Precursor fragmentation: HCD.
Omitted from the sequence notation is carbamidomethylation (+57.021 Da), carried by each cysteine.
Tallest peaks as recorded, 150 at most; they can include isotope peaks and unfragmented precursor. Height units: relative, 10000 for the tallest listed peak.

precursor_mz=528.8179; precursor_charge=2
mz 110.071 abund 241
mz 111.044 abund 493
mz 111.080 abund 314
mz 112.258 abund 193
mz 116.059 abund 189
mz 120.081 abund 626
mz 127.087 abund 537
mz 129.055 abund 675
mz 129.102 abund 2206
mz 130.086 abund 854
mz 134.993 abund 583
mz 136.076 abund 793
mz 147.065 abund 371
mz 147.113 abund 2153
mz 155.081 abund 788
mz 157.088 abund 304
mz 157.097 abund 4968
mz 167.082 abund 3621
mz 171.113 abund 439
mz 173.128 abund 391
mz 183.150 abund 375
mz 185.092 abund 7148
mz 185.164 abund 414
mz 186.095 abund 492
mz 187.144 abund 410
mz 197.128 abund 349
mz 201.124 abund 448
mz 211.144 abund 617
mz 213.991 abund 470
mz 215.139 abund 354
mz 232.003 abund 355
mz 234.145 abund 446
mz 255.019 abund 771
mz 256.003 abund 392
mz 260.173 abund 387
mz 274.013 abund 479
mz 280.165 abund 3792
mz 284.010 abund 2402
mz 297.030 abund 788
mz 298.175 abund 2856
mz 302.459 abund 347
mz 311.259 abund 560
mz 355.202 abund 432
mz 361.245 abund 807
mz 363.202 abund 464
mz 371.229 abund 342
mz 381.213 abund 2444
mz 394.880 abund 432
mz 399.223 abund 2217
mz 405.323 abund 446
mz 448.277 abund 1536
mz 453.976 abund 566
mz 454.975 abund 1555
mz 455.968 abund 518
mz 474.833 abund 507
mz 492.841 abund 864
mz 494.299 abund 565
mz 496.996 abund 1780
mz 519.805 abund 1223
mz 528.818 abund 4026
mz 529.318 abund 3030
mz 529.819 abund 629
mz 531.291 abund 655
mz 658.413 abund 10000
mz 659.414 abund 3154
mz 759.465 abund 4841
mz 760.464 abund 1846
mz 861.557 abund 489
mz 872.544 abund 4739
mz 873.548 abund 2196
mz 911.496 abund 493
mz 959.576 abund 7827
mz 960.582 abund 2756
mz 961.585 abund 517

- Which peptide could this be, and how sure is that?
  PSLTPLSTIK
Assignment confidence: 0.99

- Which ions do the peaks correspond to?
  {"129.10": "y1-H2O", "130.09": "y1-NH3", "147.11": "y1", "157.10": "a2", "167.08": "b2-H2O", "173.13": "int. SL-CO", "183.15": "int. PL-CO", "185.09": "b2", "186.10": "b2 iso1", "187.14": "int. LT-CO", "197.13": "int. LT-H2O", "201.12": "int. SL", "211.14": "int. PL", "215.14": "int. LT", "280.17": "b3-H2O", "298.18": "b3", "361.25": "y3", "371.23": "y7-H2O^2", "381.21": "b4-H2O", "399.22": "b4", "448.28": "y4", "528.82": "prec^2", "529.32": "prec^2 iso1", "529.82": "prec^2 iso2", "658.41": "y6", "659.41": "y6 iso1", "759.47": "y7", "760.46": "y7 iso1", "872.54": "y8", "873.55": "y8 iso1", "959.58": "y9", "960.58": "y9 iso1", "961.59": "y9 iso2"}

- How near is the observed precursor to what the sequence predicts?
  The calculated m/z is 528.8186, so the error is -1.3 ppm.

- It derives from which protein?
  Early growth response protein 1 (EGR1, P18146), residues 284 to 293.

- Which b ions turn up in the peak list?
  b2, b3 and b4.

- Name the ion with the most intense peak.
  The peak at m/z 658.413 is y6: the last 6 residues (PLSTIK), charge 1+.